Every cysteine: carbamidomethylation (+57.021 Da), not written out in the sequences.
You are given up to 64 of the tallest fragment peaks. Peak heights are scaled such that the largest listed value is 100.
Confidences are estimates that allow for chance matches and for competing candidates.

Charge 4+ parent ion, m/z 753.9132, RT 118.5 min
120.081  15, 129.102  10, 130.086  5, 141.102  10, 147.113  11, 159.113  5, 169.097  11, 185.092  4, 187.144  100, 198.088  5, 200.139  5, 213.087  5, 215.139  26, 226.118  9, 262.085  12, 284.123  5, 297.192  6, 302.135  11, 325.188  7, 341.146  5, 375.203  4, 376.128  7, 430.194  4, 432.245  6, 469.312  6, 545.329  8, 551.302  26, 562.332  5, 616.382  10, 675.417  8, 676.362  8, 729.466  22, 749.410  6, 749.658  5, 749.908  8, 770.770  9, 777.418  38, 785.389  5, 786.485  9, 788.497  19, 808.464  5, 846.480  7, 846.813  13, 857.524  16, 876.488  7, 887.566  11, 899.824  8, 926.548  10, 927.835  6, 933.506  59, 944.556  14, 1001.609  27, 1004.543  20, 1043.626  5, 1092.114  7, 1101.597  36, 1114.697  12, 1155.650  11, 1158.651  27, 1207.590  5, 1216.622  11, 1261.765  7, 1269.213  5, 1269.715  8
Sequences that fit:
#1 TLTCNIQASRLYTTQFLNVLLRASTK: firm
Modified residues: only the fixed ones
Formula: C132H222N38O40S
Calculated mass: 3011.6226 Da
Matched intensity: 52%
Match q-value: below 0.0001
Protein: Rapamycin-insensitive companion of mTOR (LOC113494981, A0A7E5VM20)
Position in protein: 820-845
Measured neutral mass: 3011.624 Da
Order taken from the database: T1-L2, Q7-Q15, R22-T25
Fragment ions:
- imm F, 120.081
- y1-18, 129.102
- y1-17, 130.086
- y1, 147.113
- a2, 187.144
- b2, 215.139
- int. TC, 262.085
- int. FLN, 375.203
- int. TCN, 376.128
- y5, 562.332
- y6, 675.417
- prec-18^4, 749.410
- prec-17^4, 749.658
- prec-17^4 13C, 749.908
- y20^3, 770.770
- y7, 788.497
- y21^3, 808.464
- y22^3, 846.480
- y22^3 13C, 846.813
- y8, 887.566
- y23^3, 899.824
- y24^3, 933.506
- y9, 1001.609
- y10, 1114.697
- y20^2, 1155.650
- y11, 1261.765
- y22^2, 1269.213
- y22^2 13C, 1269.715

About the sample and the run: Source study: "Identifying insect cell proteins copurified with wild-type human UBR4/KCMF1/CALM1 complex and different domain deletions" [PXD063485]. The sample is from Trichoplusia ni. The sample: strain: High Five cells; material: purified recombinant human UBR4/KCMF1/CALM1 complex with copurified insect proteins; extract: HisTrap affinity and size-exclusion purification. enzyme=trypsin. Setup: Orbitrap Exploris 480, HCD.